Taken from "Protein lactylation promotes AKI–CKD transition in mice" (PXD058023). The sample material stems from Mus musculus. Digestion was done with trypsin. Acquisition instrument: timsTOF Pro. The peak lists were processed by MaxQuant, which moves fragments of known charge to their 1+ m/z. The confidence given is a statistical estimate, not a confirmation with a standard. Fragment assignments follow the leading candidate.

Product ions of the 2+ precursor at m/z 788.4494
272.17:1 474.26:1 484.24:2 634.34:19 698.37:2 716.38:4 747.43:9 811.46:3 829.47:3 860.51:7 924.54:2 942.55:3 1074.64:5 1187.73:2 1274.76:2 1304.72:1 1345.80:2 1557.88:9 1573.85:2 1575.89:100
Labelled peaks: y2 +PR (272.17); y5 +PHQ (634.34); y6 +L (747.43); y7 +L (860.51); y8 +K[hydroxyisobutyryl] (1074.64); y9 +L (1187.73); y10 +S (1274.76); y11 +A (1345.80); b6 (716.38); b7 +L (829.47); b8 +L (942.55); b11 +PHQ (1304.72); b5-H2O (484.24); b6-H2O (698.37); b7-H2O (811.46); b8-H2O (924.54); precursor (1575.89)
Peptide: ETASLK[hydroxyisobutyryl]LLPHQPR, probability 0.90
Monoisotopic mass: 1574.8780 Da
Error: +3.9 ppm
Share of listed intensity explained: 93%
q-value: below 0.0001
Organism: Mus musculus
Observed mass: 1574.884 Da
Residues the ladder does not order: E1-T2, P9-Q11, P12-R13